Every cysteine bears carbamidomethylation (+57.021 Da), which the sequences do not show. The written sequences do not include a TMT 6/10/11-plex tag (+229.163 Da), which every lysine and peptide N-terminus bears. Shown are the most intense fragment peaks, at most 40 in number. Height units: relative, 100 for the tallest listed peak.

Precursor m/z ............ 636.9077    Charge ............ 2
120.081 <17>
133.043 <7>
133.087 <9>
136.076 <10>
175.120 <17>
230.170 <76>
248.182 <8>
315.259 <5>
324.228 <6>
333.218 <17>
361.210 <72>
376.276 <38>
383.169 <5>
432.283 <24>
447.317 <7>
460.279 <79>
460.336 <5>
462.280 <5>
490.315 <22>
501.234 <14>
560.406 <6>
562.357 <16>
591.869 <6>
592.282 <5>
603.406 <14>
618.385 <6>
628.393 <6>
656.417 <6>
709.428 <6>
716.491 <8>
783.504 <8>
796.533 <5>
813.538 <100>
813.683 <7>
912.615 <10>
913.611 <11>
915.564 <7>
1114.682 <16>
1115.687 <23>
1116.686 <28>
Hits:
- MVPLLNK [99%]
Modified residues: only the fixed ones | Calculated monoisotopic mass: 1271.8041 Da | Backbone bonds with an ion: 6 of 6 | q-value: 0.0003 | From protein: Junction plakoglobin (Jup, Q02257) | Species: Mus musculus | Neutral mass: 1271.801 Da | Order not fixed by the main ion series: none
Peak labels: 230.170: whole tag, 324.228: int. PLL, 333.218: a1, 361.210: b1, 376.276: y1, 432.283: a2, 460.279: b2, 490.315: y2, 603.406: y3, 628.393: precursor-NH3++, 716.491: y4, 783.504: b5, 813.538: y5, 912.615: y6, 913.611: y6 isotope

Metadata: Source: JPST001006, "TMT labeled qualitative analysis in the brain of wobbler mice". This sample is of Mus musculus origin. The study compares brain proteomes of wobbler mice, a model of amyotrophic lateral sclerosis (ALS), with wild-type littermates. Samples were TMT-labelled, pooled and fractionated at high pH; each run is one fraction of the pooled mixture. Experimental condition: material: brain; tmt mix: wobbler and wild type; fraction: 12. The digest was prepared with trypsin. The instrument was Q Exactive.